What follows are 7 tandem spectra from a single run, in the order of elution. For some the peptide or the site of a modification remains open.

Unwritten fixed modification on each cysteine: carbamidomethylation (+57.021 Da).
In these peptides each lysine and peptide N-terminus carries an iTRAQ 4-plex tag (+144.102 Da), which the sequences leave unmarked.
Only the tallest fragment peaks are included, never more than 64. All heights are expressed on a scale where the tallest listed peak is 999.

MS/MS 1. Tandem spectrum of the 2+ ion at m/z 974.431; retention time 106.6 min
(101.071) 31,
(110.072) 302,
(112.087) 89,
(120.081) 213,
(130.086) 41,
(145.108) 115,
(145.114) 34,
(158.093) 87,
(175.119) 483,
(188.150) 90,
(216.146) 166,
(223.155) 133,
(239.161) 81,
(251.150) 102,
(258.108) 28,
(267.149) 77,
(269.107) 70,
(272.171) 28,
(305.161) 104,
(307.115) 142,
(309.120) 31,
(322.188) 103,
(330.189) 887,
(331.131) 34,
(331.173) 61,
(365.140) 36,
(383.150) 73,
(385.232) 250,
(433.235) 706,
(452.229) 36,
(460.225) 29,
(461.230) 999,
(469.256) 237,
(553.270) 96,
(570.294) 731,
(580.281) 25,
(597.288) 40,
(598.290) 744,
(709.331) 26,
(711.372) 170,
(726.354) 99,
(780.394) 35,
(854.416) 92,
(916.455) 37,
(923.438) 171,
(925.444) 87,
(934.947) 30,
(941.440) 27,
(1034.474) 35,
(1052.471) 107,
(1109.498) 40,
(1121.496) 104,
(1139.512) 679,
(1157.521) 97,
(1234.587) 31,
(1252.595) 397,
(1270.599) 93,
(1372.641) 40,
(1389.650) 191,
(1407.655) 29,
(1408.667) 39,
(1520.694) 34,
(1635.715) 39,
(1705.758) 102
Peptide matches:
1. ANMHISES(ph)QQEFFR, 85%
2. ANMHIS(ph)ESQQEFFR, 15%
Annotated peaks, assuming the first:
(101.071) 31 [imm(Q)],
(110.072) 302 [imm(H)],
(112.087) 89 [imm(R-NH3)],
(120.081) 213 [imm(F)],
(130.086) 41 [?],
(145.108) 115 [tag ion],
(145.114) 34 [?],
(158.093) 87 [y1-NH3],
(175.119) 483 [y1],
(188.150) 90 [a1],
(216.146) 166 [b1],
(223.155) 133 [int HI-CO],
(239.161) 81 [?],
(251.150) 102 [int HI],
(258.108) 28 [int QE],
(267.149) 77 [?],
(269.107) 70 [int MH],
(272.171) 28 [?],
(305.161) 104 [y2-NH3],
(307.115) 142 [?],
(309.120) 31 [?],
(322.188) 103 [y2],
(330.189) 887 [b2],
(331.131) 34 [?],
(331.173) 61 [?],
(365.140) 36 [?],
(383.150) 73 [int NMH],
(385.232) 250 [?],
(433.235) 706 [a3],
(452.229) 36 [y3-NH3],
(460.225) 29 [?],
(461.230) 999 [b3],
(469.256) 237 [y3],
(553.270) 96 [?],
(570.294) 731 [a4],
(580.281) 25 [b4-H2O],
(597.288) 40 [?],
(598.290) 744 [b4],
(709.331) 26 [y5-NH3],
(711.372) 170 [b5],
(726.354) 99 [y5],
(780.394) 35 [b6-H2O],
(854.416) 92 [y6],
(916.455) 37 [?],
(923.438) 171 [y7-H3PO4],
(925.444) 87 [p-H3PO4++],
(934.947) 30 [?],
(941.440) 27 [?],
(1034.474) 35 [?],
(1052.471) 107 [y8-H3PO4],
(1109.498) 40 [?],
(1121.496) 104 [?],
(1139.512) 679 [y9-H3PO4],
(1157.521) 97 [?],
(1234.587) 31 [?],
(1252.595) 397 [b10-H3PO4],
(1270.599) 93 [?],
(1372.641) 40 [?],
(1389.650) 191 [y11-H3PO4],
(1407.655) 29 [?],
(1408.667) 39 [?],
(1520.694) 34 [y12-H3PO4],
(1635.715) 39 [?],
(1705.758) 102 [?]

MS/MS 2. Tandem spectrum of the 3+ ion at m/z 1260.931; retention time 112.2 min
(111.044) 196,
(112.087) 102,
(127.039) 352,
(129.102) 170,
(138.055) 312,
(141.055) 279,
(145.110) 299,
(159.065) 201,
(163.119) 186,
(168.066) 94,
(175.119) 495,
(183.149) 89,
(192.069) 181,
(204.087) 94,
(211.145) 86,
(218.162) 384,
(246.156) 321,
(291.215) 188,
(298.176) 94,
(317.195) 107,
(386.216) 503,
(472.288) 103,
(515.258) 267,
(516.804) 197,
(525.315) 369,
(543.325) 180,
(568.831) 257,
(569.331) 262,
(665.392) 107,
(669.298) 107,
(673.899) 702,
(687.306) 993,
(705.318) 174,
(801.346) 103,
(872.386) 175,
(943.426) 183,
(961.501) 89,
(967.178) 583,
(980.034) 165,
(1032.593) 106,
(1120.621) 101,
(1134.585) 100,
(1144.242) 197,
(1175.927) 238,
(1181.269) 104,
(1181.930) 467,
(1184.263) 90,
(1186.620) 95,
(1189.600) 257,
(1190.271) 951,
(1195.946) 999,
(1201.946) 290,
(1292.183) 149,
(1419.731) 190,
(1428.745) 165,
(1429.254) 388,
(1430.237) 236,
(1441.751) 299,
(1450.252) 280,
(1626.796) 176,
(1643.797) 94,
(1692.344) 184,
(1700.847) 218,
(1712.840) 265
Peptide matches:
1. TAS(ph)EGDGGAAGGAGTAGGRPMSVAGS(ph)PLSPGPVRAPLSR, 80%
2. TAS(ph)EGDGGAAGGAGTAGGRPMS(ph)VAGSPLSPGPVRAPLSR, 5%
3. anything else, 15%
Annotated peaks, assuming the first:
(111.044) 196 [?],
(112.087) 102 [imm(R-NH3)],
(127.039) 352 [?],
(129.102) 170 [?],
(138.055) 312 [?],
(141.055) 279 [?],
(145.110) 299 [tag ion],
(159.065) 201 [?],
(163.119) 186 [?],
(168.066) 94 [?],
(175.119) 495 [y1],
(183.149) 89 [?],
(192.069) 181 [?],
(204.087) 94 [?],
(211.145) 86 [?],
(218.162) 384 [a1],
(246.156) 321 [b1],
(291.215) 188 [?],
(298.176) 94 [int PLS],
(317.195) 107 [b2],
(386.216) 503 [b3-H3PO4],
(472.288) 103 [y4],
(515.258) 267 [b4-H3PO4],
(516.804) 197 [y10-NH3++],
(525.315) 369 [y10++],
(543.325) 180 [y5],
(568.831) 257 [y11++],
(569.331) 262 [y11++ 13C],
(665.392) 107 [y13-NH3++],
(669.298) 107 [?],
(673.899) 702 [y13++],
(687.306) 993 [b6-H3PO4],
(705.318) 174 [?],
(801.346) 103 [b8-H3PO4],
(872.386) 175 [b9-H3PO4],
(943.426) 183 [b10-H3PO4],
(961.501) 89 [?],
(967.178) 583 [?],
(980.034) 165 [?],
(1032.593) 106 [y10-NH3],
(1120.621) 101 [?],
(1134.585) 100 [?],
(1144.242) 197 [?],
(1175.927) 238 [?],
(1181.269) 104 [?],
(1181.930) 467 [?],
(1184.263) 90 [?],
(1186.620) 95 [?],
(1189.600) 257 [?],
(1190.271) 951 [?],
(1195.946) 999 [?],
(1201.946) 290 [?],
(1292.183) 149 [?],
(1419.731) 190 [?],
(1428.745) 165 [?],
(1429.254) 388 [?],
(1430.237) 236 [?],
(1441.751) 299 [?],
(1450.252) 280 [?],
(1626.796) 176 [?],
(1643.797) 94 [?],
(1692.344) 184 [?],
(1700.847) 218 [?],
(1712.840) 265 [?]

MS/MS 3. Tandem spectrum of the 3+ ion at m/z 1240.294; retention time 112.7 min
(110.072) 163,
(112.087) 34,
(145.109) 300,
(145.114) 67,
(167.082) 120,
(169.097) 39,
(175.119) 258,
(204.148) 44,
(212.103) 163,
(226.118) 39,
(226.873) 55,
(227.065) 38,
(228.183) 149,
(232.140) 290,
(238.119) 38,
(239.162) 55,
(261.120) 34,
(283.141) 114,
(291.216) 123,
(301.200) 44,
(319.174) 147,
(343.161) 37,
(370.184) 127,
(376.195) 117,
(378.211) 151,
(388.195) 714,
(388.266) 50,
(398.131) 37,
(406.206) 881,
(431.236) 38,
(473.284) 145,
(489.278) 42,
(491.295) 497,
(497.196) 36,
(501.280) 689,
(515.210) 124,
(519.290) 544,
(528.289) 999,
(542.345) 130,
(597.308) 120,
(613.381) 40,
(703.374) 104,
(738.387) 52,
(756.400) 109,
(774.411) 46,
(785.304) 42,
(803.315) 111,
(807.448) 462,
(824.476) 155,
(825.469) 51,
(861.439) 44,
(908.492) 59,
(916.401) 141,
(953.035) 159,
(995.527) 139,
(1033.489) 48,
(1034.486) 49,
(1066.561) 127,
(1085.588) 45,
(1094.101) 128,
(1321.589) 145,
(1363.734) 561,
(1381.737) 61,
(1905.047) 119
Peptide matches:
1. SSSLPSASGDSSNLPNAPATKPSIASTPLS(ph)PQAGR, 98%
Annotated peaks:
(110.072) 163 [?],
(112.087) 34 [imm(R-NH3)],
(145.109) 300 [tag ion],
(145.114) 67 [?],
(167.082) 120 [?],
(169.097) 39 [int AP],
(175.119) 258 [y1],
(204.148) 44 [a1],
(212.103) 163 [int PN],
(226.118) 39 [int PQ],
(226.873) 55 [?],
(227.065) 38 [?],
(228.183) 149 [?],
(232.140) 290 [b1],
(238.119) 38 [?],
(239.162) 55 [?],
(261.120) 34 [?],
(283.141) 114 [int PNA],
(291.216) 123 [?],
(301.200) 44 [?],
(319.174) 147 [b2],
(343.161) 37 [int PSAS],
(370.184) 127 [?],
(376.195) 117 [?],
(378.211) 151 [a3],
(388.195) 714 [b3-H2O],
(388.266) 50 [?],
(398.131) 37 [?],
(406.206) 881 [b3],
(431.236) 38 [y4],
(473.284) 145 [?],
(489.278) 42 [?],
(491.295) 497 [a4],
(497.196) 36 [?],
(501.280) 689 [b4-H2O],
(515.210) 124 [int PSASGD],
(519.290) 544 [b4],
(528.289) 999 [y5],
(542.345) 130 [int PATK],
(597.308) 120 [y6-H3PO4],
(613.381) 40 [?],
(703.374) 104 [b6],
(738.387) 52 [?],
(756.400) 109 [b7-H2O],
(774.411) 46 [b7],
(785.304) 42 [?],
(803.315) 111 [?],
(807.448) 462 [y8-H3PO4],
(824.476) 155 [?],
(825.469) 51 [?],
(861.439) 44 [b8],
(908.492) 59 [y9-H3PO4],
(916.401) 141 [?],
(953.035) 159 [y18-H3PO4++],
(995.527) 139 [y10-H3PO4],
(1033.489) 48 [b10],
(1034.486) 49 [b10 13C],
(1066.561) 127 [y11-H3PO4],
(1085.588) 45 [?],
(1094.101) 128 [y21-H3PO4++],
(1321.589) 145 [b13],
(1363.734) 561 [y14-H3PO4],
(1381.737) 61 [?],
(1905.047) 119 [?]

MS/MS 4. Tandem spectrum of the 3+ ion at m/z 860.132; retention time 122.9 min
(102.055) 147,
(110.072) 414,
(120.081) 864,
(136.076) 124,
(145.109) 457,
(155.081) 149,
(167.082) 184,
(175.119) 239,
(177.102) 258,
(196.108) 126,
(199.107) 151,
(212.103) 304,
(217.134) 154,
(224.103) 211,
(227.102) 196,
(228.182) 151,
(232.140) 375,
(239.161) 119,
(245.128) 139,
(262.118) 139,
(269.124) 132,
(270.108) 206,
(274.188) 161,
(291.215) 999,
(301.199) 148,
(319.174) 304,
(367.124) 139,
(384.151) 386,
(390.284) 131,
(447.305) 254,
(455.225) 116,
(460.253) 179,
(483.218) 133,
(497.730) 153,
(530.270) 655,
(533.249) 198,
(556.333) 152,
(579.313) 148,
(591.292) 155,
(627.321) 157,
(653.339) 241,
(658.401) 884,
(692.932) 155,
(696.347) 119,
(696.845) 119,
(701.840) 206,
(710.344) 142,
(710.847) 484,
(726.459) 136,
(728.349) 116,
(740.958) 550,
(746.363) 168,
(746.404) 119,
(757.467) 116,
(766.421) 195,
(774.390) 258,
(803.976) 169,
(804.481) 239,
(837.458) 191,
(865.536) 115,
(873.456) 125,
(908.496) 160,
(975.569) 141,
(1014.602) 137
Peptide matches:
1. SSPNPFVGS(ph)PPKGLSVPNGVK with an M+1 precursor, 90%
Annotated peaks:
(102.055) 147 [?],
(110.072) 414 [?],
(120.081) 864 [imm(F)],
(136.076) 124 [?],
(145.109) 457 [tag ion],
(155.081) 149 [?],
(167.082) 184 [?],
(175.119) 239 [?],
(177.102) 258 [?],
(196.108) 126 [?],
(199.107) 151 [?],
(212.103) 304 [int PN],
(217.134) 154 [int PF-CO],
(224.103) 211 [?],
(227.102) 196 [?],
(228.182) 151 [?],
(232.140) 375 [b1],
(239.161) 119 [?],
(245.128) 139 [int PF],
(262.118) 139 [?],
(269.124) 132 [int PNG],
(270.108) 206 [?],
(274.188) 161 [y1-NH3],
(291.215) 999 [y1],
(301.199) 148 [?],
(319.174) 304 [b2],
(367.124) 139 [?],
(384.151) 386 [?],
(390.284) 131 [y2],
(447.305) 254 [y3],
(455.225) 116 [?],
(460.253) 179 [?],
(483.218) 133 [?],
(497.730) 153 [?],
(530.270) 655 [b4],
(533.249) 198 [?],
(556.333) 152 [?],
(579.313) 148 [?],
(591.292) 155 [?],
(627.321) 157 [b5],
(653.339) 241 [?],
(658.401) 884 [y5],
(692.932) 155 [?],
(696.347) 119 [?],
(696.845) 119 [?],
(701.840) 206 [?],
(710.344) 142 [?],
(710.847) 484 [?],
(726.459) 136 [int PKGLSV],
(728.349) 116 [?],
(740.958) 550 [y12++],
(746.363) 168 [?],
(746.404) 119 [?],
(757.467) 116 [y6],
(766.421) 195 [?],
(774.390) 258 [b6],
(803.976) 169 [y14-H3PO4++],
(804.481) 239 [y14-H3PO4++ 13C],
(837.458) 191 [?],
(865.536) 115 [?],
(873.456) 125 [b7],
(908.496) 160 [?],
(975.569) 141 [y17-H3PO4++],
(1014.602) 137 [y9]

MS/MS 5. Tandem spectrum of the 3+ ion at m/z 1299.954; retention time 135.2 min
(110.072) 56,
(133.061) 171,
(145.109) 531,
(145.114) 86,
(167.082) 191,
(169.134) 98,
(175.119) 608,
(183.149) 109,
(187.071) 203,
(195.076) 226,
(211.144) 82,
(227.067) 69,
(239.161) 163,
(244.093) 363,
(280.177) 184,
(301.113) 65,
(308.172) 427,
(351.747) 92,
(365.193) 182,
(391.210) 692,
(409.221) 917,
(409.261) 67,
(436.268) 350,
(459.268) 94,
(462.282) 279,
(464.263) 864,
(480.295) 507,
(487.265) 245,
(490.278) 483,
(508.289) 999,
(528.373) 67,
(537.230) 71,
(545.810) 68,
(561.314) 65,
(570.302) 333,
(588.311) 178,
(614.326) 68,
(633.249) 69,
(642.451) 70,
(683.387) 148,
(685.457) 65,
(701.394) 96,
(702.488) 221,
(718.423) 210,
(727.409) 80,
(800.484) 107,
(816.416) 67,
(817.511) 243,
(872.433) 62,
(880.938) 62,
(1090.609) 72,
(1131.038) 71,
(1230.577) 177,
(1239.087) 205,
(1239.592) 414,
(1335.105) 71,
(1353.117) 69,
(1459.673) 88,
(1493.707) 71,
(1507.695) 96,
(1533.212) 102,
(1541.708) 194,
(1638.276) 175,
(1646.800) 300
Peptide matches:
1. YTVPLPS(ph)PVQDSENLSGESGSFYEGTDDKVRR, 90%
Annotated peaks:
(110.072) 56 [?],
(133.061) 171 [?],
(145.109) 531 [tag ion],
(145.114) 86 [?],
(167.082) 191 [?],
(169.134) 98 [?],
(175.119) 608 [y1],
(183.149) 109 [int PL-CO],
(187.071) 203 [int GE],
(195.076) 226 [?],
(211.144) 82 [int PL],
(227.067) 69 [?],
(239.161) 163 [?],
(244.093) 363 [int QD],
(280.177) 184 [a1],
(301.113) 65 [?],
(308.172) 427 [b1],
(351.747) 92 [y4++],
(365.193) 182 [?],
(391.210) 692 [b2-H2O],
(409.221) 917 [b2],
(409.261) 67 [y5++],
(436.268) 350 [?],
(459.268) 94 [?],
(462.282) 279 [?],
(464.263) 864 [?],
(480.295) 507 [a3],
(487.265) 245 [?],
(490.278) 483 [b3-H2O],
(508.289) 999 [b3],
(528.373) 67 [int KVR],
(537.230) 71 [?],
(545.810) 68 [y8++],
(561.314) 65 [?],
(570.302) 333 [?],
(588.311) 178 [?],
(614.326) 68 [?],
(633.249) 69 [?],
(642.451) 70 [?],
(683.387) 148 [?],
(685.457) 65 [y4-NH3],
(701.394) 96 [?],
(702.488) 221 [y4],
(718.423) 210 [b5],
(727.409) 80 [?],
(800.484) 107 [y5-NH3],
(816.416) 67 [?],
(817.511) 243 [y5],
(872.433) 62 [y14-NH3++],
(880.938) 62 [y14++],
(1090.609) 72 [y8],
(1131.038) 71 [y19++],
(1230.577) 177 [y21-NH3++],
(1239.087) 205 [y21++],
(1239.592) 414 [y21++ 13C],
(1335.105) 71 [?],
(1353.117) 69 [?],
(1459.673) 88 [?],
(1493.707) 71 [?],
(1507.695) 96 [?],
(1533.212) 102 [?],
(1541.708) 194 [?],
(1638.276) 175 [?],
(1646.800) 300 [y29-H3PO4++]

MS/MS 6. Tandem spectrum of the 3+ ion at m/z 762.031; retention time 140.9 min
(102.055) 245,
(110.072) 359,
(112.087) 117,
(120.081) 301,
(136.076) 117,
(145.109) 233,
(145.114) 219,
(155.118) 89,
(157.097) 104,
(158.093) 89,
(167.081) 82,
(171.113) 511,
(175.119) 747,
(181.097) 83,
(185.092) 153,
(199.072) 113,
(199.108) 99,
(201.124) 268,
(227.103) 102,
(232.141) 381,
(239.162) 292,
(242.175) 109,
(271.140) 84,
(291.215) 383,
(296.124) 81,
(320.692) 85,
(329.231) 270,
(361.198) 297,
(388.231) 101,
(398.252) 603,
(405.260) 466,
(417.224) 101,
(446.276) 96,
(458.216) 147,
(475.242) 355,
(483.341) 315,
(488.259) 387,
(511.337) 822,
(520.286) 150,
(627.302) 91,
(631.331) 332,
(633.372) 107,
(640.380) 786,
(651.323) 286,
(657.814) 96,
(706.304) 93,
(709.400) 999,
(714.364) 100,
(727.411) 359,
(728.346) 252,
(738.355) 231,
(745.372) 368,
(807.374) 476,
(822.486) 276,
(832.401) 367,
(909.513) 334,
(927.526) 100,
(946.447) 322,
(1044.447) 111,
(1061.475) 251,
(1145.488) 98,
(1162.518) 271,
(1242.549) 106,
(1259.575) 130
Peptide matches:
1. ALS(ph)IESLSPTDNSNGVNWR, 99%
Annotated peaks:
(102.055) 245 [imm(E)],
(110.072) 359 [?],
(112.087) 117 [imm(R-NH3)],
(120.081) 301 [?],
(136.076) 117 [?],
(145.109) 233 [tag ion],
(145.114) 219 [?],
(155.118) 89 [?],
(157.097) 104 [int GV],
(158.093) 89 [y1-NH3],
(167.081) 82 [int SP-H2O],
(171.113) 511 [int PT-CO],
(175.119) 747 [y1],
(181.097) 83 [int PT-H2O],
(185.092) 153 [int SP],
(199.072) 113 [?],
(199.108) 99 [int PT],
(201.124) 268 [int SL],
(227.103) 102 [?],
(232.141) 381 [?],
(239.162) 292 [?],
(242.175) 109 [?],
(271.140) 84 [int NGV],
(291.215) 383 [?],
(296.124) 81 [?],
(320.692) 85 [?],
(329.231) 270 [b2],
(361.198) 297 [y2],
(388.231) 101 [?],
(398.252) 603 [b3-H3PO4],
(405.260) 466 [?],
(417.224) 101 [?],
(446.276) 96 [?],
(458.216) 147 [y3-NH3],
(475.242) 355 [y3],
(483.341) 315 [?],
(488.259) 387 [?],
(511.337) 822 [b4-H3PO4],
(520.286) 150 [?],
(627.302) 91 [?],
(631.331) 332 [y5],
(633.372) 107 [?],
(640.380) 786 [b5-H3PO4],
(651.323) 286 [?],
(657.814) 96 [?],
(706.304) 93 [?],
(709.400) 999 [?],
(714.364) 100 [?],
(727.411) 359 [b6-H3PO4],
(728.346) 252 [y6-NH3],
(738.355) 231 [b5],
(745.372) 368 [y6],
(807.374) 476 [b6-H2O],
(822.486) 276 [?],
(832.401) 367 [y7],
(909.513) 334 [?],
(927.526) 100 [b8-H3PO4],
(946.447) 322 [y8],
(1044.447) 111 [y9-NH3],
(1061.475) 251 [y9],
(1145.488) 98 [y10-NH3],
(1162.518) 271 [y10],
(1242.549) 106 [y11-NH3],
(1259.575) 130 [y11]

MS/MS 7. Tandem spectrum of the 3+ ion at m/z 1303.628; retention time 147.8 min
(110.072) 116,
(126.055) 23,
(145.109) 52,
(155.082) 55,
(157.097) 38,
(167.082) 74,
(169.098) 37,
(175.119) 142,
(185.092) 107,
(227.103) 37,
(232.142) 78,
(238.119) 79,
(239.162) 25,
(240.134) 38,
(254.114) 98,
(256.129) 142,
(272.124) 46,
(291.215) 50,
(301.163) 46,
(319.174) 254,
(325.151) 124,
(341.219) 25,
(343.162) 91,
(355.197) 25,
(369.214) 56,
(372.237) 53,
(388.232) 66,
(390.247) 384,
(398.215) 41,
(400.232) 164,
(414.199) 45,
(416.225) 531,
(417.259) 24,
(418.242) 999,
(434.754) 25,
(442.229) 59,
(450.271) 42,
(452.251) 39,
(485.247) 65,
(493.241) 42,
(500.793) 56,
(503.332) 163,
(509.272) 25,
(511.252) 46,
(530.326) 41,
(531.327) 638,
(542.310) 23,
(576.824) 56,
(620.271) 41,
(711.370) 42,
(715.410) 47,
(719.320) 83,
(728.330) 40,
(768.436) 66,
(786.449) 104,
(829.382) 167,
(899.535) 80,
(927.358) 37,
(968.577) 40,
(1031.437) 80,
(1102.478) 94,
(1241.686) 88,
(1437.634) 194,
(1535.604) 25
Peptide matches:
1. SSVLPSALTTSAPSSAVSVVSSVDPTHASDTGGESPGS(ph)R, 55%
2. SSVLPSALTTSAPSSAVSVVSSVDPTHASDTGGES(ph)PGSR, 35%
Annotated peaks, assuming the first:
(110.072) 116 [imm(H)],
(126.055) 23 [?],
(145.109) 52 [tag ion],
(155.082) 55 [int PG],
(157.097) 38 [int PS-CO],
(167.082) 74 [int PS-H2O],
(169.098) 37 [int AP],
(175.119) 142 [y1],
(185.092) 107 [int PS],
(227.103) 37 [?],
(232.142) 78 [b1],
(238.119) 79 [int PSA-H2O],
(239.162) 25 [?],
(240.134) 38 [?],
(254.114) 98 [int PSS-H2O],
(256.129) 142 [int PSA],
(272.124) 46 [int PSS],
(291.215) 50 [?],
(301.163) 46 [b2-H2O],
(319.174) 254 [b2],
(325.151) 124 [?],
(341.219) 25 [?],
(343.162) 91 [int SAPS],
(355.197) 25 [?],
(369.214) 56 [int LPSA],
(372.237) 53 [?],
(388.232) 66 [?],
(390.247) 384 [a3],
(398.215) 41 [y4-H3PO4],
(400.232) 164 [b3-H2O],
(414.199) 45 [?],
(416.225) 531 [?],
(417.259) 24 [?],
(418.242) 999 [b3],
(434.754) 25 [?],
(442.229) 59 [int PSSAV],
(450.271) 42 [?],
(452.251) 39 [?],
(485.247) 65 [y5-H3PO4],
(493.241) 42 [?],
(500.793) 56 [?],
(503.332) 163 [a4],
(509.272) 25 [?],
(511.252) 46 [?],
(530.326) 41 [?],
(531.327) 638 [b4],
(542.310) 23 [?],
(576.824) 56 [?],
(620.271) 41 [y13-H3PO4++],
(711.370) 42 [?],
(715.410) 47 [b6],
(719.320) 83 [y15-H3PO4++],
(728.330) 40 [y8-H3PO4],
(768.436) 66 [b7-H2O],
(786.449) 104 [b7],
(829.382) 167 [y9-H3PO4],
(899.535) 80 [b8],
(927.358) 37 [y9],
(968.577) 40 [?],
(1031.437) 80 [y11-H3PO4],
(1102.478) 94 [y12-H3PO4],
(1241.686) 88 [b12-H2O],
(1437.634) 194 [y15-H3PO4],
(1535.604) 25 [y15]

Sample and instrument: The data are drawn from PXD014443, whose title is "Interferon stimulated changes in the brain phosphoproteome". Sampled organism(s): Mus musculus. Sample details: material: primary astrocytes; extract: singly phosphorylated peptides; fraction: 2. Protein digestion was performed with trypsin. Acquisition was done on Q Exactive.